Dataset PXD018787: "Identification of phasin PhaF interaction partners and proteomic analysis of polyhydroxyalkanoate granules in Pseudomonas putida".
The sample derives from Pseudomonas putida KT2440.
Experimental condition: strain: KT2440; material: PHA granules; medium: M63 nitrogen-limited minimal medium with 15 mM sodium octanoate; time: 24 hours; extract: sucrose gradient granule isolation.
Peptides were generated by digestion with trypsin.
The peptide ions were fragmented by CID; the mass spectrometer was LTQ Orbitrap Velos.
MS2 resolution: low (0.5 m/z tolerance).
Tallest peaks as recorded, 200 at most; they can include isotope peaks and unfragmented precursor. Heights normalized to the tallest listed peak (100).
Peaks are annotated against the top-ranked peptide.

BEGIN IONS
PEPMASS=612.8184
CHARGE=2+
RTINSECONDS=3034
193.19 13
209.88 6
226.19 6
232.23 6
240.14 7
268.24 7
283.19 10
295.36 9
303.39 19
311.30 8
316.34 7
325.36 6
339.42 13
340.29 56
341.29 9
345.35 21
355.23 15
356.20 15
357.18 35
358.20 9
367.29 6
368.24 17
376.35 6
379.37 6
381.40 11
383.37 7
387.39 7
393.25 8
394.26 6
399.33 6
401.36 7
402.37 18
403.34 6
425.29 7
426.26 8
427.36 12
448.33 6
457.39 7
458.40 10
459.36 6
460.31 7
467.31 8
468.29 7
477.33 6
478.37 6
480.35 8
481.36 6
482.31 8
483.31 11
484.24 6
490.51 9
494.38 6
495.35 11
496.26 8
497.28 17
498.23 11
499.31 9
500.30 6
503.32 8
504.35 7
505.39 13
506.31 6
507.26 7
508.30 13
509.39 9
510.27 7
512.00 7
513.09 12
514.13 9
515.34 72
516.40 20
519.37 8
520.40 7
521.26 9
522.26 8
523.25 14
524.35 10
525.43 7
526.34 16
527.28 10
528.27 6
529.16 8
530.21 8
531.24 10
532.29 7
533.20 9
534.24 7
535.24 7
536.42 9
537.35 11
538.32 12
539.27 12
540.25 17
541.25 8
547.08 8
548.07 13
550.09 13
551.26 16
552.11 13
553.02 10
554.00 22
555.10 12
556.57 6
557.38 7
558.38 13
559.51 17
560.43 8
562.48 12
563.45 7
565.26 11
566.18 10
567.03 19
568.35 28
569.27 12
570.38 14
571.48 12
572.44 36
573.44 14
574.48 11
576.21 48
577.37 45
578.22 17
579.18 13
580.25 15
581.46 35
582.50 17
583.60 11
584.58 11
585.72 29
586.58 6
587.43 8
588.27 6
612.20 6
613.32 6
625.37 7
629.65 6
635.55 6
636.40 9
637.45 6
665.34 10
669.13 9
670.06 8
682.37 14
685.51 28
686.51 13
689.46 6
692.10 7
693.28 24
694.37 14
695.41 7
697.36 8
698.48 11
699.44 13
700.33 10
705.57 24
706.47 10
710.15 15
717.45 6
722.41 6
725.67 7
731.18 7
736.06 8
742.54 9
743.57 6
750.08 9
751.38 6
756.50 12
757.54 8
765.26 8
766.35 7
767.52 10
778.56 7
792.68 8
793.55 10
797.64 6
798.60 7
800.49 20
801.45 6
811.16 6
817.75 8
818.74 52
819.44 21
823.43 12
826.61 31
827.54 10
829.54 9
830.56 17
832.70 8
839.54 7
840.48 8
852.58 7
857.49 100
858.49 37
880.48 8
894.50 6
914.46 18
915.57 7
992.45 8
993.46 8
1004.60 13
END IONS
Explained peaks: none
Top hit: unknown